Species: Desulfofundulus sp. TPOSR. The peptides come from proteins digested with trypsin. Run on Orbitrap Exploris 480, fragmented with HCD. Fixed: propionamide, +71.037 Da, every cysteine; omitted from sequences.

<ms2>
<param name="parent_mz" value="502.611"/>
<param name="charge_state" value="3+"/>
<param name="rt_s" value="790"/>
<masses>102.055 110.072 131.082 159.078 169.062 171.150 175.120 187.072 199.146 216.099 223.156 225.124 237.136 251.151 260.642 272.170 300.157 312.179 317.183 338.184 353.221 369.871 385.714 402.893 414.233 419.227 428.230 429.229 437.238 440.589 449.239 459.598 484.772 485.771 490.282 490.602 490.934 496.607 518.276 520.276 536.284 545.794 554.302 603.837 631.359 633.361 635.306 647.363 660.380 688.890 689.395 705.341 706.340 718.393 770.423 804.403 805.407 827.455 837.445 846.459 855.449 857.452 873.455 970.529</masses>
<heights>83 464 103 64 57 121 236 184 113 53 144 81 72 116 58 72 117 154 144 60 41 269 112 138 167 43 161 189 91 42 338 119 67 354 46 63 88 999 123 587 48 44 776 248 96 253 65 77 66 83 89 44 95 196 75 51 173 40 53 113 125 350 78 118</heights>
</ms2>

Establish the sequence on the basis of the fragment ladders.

Taking the precursor at m/z 502.611 with its charge of 3+, we get a neutral mass of 1504.811 Da.

The y ladder begins at 19.018 (water plus a proton) and is read from the C-terminus:
y1 175.120: +156.102 = R
y2 312.179: +137.059 = H
y3 449.239: +137.060 = H
y4 520.276: +71.037 = A
y5 633.361: +113.085 = L/I
y6 770.423: +137.062 = H
y7 857.452: +87.029 = S
y8 970.529: +113.077 = L/I
Subtract the last y ion from the whole peptide (MH+): 535.29 = a stretch that the mass alone does not identify

b fragments, read from the N-terminus, starting with one proton (1.007):
b ion 187.072: +186.065 = a gap that may be W, or A + D, or E + G (this step gives no order)
b ion 300.157: +113.085 = L/I
b ion 536.284: +236.127 = a gap that may be H + V (this step gives no order)
b ion 873.455: +337.171 = a stretch that the mass alone does not identify

From these steps alone: <gap 186.065>L<gap 236.127>LSHLAHHR. I and L are not distinguished.

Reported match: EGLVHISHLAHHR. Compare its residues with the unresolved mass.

The gap of 186.065 is EG, calculated 186.064.
The gap of 236.127 is VH, calculated 236.127.
The whole peptide comes to 1504.801 Da, against 1504.811 measured.

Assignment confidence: 99%
Ion assignments:
496.607 p-H2O(3+)
554.302 y9(2+)
520.276 y4
110.072 Imm-H
485.771 y8(2+)
857.452 y7
449.239 y3
633.361 y5
603.837 y10(2+)
175.120 y1
718.393 b7-H2O
429.229 y7(2+)
187.072 b2
428.230 b8-H2O(2+)
312.179 y2
223.156 internal HI-CO
317.183 y5(2+)
402.893 y10(3+)
855.449 b8-H2O
518.276 b5-H2O
459.598 y12(3+)
970.529 y8
300.157 b3
251.151 internal HI
385.714 y6(2+)
631.359 b6-H2O
437.238 b8(2+)
689.395 y12(2+)+i
688.890 y12(2+)
102.055 a1
225.124 y3(2+)
873.455 b8
770.423 y6
237.136 internal VH
484.772 b9-H2O(2+)
660.380 y11(2+)
159.078 a2
338.184 internal HIS
260.642 y4(2+)
169.062 b2-H2O
536.284 b5
545.794 y9-NH3(2+)
440.589 y11(3+)